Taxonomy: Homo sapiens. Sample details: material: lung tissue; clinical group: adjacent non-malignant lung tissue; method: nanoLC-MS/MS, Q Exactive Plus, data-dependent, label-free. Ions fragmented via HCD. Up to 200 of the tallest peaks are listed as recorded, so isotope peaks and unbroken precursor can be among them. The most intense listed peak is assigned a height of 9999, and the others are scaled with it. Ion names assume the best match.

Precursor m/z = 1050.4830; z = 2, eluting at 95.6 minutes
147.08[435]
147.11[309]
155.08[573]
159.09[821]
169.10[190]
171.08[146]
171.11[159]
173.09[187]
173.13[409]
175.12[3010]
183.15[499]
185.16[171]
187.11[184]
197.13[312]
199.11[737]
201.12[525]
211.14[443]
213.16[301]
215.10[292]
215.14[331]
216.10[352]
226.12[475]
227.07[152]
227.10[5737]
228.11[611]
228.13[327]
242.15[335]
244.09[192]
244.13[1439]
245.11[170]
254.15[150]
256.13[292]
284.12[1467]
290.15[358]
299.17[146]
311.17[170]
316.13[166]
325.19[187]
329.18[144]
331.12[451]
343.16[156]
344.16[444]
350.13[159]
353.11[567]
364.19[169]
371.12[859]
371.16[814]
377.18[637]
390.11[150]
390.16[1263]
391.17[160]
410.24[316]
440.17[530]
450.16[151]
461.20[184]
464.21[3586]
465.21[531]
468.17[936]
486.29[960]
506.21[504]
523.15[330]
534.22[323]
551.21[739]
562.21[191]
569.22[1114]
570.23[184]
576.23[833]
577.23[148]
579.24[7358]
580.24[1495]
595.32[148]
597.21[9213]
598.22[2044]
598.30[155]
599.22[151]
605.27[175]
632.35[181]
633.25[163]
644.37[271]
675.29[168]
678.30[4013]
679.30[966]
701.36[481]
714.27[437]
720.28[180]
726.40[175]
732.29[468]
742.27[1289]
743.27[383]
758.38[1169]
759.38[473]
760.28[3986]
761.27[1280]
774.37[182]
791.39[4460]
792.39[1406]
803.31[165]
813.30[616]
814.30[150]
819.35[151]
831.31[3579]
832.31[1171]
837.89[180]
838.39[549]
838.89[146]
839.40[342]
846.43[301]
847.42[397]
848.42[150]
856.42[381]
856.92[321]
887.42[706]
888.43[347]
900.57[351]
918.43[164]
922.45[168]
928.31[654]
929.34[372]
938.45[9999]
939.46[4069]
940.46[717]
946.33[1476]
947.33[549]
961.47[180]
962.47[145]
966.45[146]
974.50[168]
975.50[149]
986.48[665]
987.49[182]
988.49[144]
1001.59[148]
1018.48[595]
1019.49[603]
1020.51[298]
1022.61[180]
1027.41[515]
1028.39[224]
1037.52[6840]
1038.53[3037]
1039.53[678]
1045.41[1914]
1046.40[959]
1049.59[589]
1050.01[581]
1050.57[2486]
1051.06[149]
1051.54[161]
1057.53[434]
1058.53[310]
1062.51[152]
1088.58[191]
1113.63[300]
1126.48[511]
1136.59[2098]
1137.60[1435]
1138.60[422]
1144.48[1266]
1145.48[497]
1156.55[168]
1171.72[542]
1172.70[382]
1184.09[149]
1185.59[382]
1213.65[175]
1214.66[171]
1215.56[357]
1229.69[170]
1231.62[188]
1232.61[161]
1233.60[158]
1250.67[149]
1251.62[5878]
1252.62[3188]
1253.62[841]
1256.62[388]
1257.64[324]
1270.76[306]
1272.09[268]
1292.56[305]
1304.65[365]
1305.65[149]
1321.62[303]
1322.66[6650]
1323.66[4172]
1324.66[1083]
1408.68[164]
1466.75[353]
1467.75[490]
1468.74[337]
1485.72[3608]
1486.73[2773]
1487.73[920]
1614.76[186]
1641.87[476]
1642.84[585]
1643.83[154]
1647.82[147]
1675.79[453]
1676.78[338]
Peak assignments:
175.12 → y_1
290.15 → y_2
377.18 → y_3
464.21 → y_4
579.24 → y_5
678.30 → y_6
791.39 → y_7
938.45 → y_8
1037.52 → y_9
1136.59 → y_10
1251.62 → y_11
1322.66 → y_12
1485.72 → y_13
1614.76 → y_14
856.42 → y_15²⁺
244.09 → b_2
331.12 → b_3
562.21 → y_5-NH3
774.37 → y_7-NH3
1020.51 → y_9-NH3
1304.65 → y_12-H2O
227.07 → b_2-NH3
371.12 → b_4-NH3
468.17 → b_5-NH3
597.21 → b_6-NH3
760.28 → b_7-NH3
831.31 → b_8-NH3
946.33 → b_9-NH3
1045.41 → b_10-NH3
1144.48 → b_11-NH3
216.10 → a_2
155.08 → internal GP
185.16 → internal LV-CO
187.11 → internal DV-CO
199.11 → internal PE-CO
213.16 → internal LV
215.10 → internal DV
227.10 → internal PE
284.12 → internal GPE
350.13 → internal YAD
371.16 → internal SGPE
390.16 → internal PEY
461.20 → internal PEYA
576.23 → internal PEYAD
675.29 → internal PEYADV
228.11 → internal PE 13C
391.17 → internal PEY 13C
465.21 → y_4 13C
577.23 → internal PEYAD 13C
580.24 → y_5 13C
598.22 → b_6-NH3 13C
599.22 → b_6-NH3 13C2
679.30 → y_6 13C
761.27 → b_7-NH3 13C
792.39 → y_7 13C
832.31 → b_8-NH3 13C
856.92 → y_15²⁺ 13C
939.46 → y_8 13C
940.46 → y_8 13C2
947.33 → b_9-NH3 13C
1038.53 → y_9 13C
1039.53 → y_9 13C2
1137.60 → y_10 13C
1138.60 → y_10 13C2
1145.48 → b_11-NH3 13C
1252.62 → y_11 13C
1253.62 → y_11 13C2
1305.65 → y_12-H2O 13C
1323.66 → y_12 13C
1324.66 → y_12 13C2
1486.73 → y_13 13C
1487.73 → y_13 13C2
Ranked matches: {"QDSGPEYADVVFLVDSSDR picked at isotope +1": 0.90}
Mods: none
Chemical formula: C90H135N23O35
Monoisotopic mass: 2097.9491 Da
Cleavages seen: 17 of 18
From protein: Collagen alpha-6(VI) chain (COL6A6, A6NMZ7)
Neutral mass: 2098.951 Da (M+1 peak)
Order taken from the database: Q1-D2